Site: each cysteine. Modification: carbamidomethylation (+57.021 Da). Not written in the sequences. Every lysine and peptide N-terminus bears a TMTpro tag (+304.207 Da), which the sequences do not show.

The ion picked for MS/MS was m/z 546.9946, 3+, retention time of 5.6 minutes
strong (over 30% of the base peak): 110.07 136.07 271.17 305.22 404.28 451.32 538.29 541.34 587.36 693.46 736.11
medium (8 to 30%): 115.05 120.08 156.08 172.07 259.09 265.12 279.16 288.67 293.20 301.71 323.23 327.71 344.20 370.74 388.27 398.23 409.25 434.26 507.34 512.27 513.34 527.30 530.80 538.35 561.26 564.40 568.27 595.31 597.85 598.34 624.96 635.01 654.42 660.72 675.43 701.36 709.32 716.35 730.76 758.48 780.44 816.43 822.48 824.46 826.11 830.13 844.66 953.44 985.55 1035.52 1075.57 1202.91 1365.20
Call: VHIYEELK
Conf.: 0.99
Elemental formula: C64[13C]14H125N13[15N]4O20 | Monoisotopic mass: 1637.9638 Da | Species: Homo sapiens | Neutral mass: 1637.962 Da | Specificity: one end was not made by the enzyme
Annotated peaks: imm(H) 110.07; imm(Y) 136.07; internal EE 259.09; b_2++ 271.17; cleaved tag 305.22; b_3++ 327.71; b_1 404.28; b_4++ 409.25; y_1 451.32; a_2 513.34; b_6++ 538.29; b_2 541.34; y_2 564.40; b_3 654.42; y_3-H2O 675.43; y_4 822.48; y_5 985.55; b_6 1075.57

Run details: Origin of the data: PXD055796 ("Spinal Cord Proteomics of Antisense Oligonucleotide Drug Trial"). The sample is from Homo sapiens. Conditions of this sample: run type: fraction series; material: spinal cord tissue; extract: high-pH reversed-phase peptide fraction; fraction: 87. Peptides were produced with trypsin as the protease. MS instrument: Orbitrap Astral | fragmentation: HCD.